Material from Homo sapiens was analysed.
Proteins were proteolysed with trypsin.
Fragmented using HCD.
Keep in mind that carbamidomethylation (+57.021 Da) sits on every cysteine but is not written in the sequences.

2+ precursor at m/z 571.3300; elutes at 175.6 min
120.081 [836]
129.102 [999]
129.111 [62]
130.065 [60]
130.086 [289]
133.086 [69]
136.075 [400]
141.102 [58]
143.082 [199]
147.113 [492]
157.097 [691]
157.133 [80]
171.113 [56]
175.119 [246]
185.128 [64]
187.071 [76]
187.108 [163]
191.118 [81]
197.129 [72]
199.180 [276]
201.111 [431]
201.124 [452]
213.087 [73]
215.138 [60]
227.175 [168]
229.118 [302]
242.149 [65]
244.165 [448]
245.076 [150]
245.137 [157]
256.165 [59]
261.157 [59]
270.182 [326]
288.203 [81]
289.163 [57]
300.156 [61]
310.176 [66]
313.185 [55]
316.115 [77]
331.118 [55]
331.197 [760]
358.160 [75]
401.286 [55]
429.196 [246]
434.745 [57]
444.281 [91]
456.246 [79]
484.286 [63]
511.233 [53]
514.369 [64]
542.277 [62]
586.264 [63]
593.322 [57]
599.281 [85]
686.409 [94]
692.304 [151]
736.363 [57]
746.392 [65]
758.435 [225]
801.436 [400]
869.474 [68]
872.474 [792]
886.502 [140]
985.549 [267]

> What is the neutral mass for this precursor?
1140.645 Da, i.e. (m/z − 1.00728) × 2.

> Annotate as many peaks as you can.
147.113 -> y1 | 244.165 -> y2 | 331.197 -> y3 | 444.281 -> y4 | 686.409 -> y6 | 801.436 -> y7 | 872.474 -> y8 | 985.549 -> y9 | 157.097 -> b1 | 270.182 -> b2 | 456.246 -> b4 | 130.086 -> y1-17 | 313.185 -> y3-18 | 129.102 -> a1 | 157.133 -> internal LA-28 | 185.128 -> internal LA | 187.071 -> internal AD | 199.180 -> internal LI-28 | 201.124 -> internal IS | 227.175 -> internal LI | 245.076 -> internal DE | 300.156 -> internal LAD | 316.115 -> internal ADE | 358.160 -> internal DEL | 429.196 -> internal LADE

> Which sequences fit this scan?
[Carbamyl]-LLADELISPK (prob. 0.90)

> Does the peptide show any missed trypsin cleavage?
Missed cleavages: none.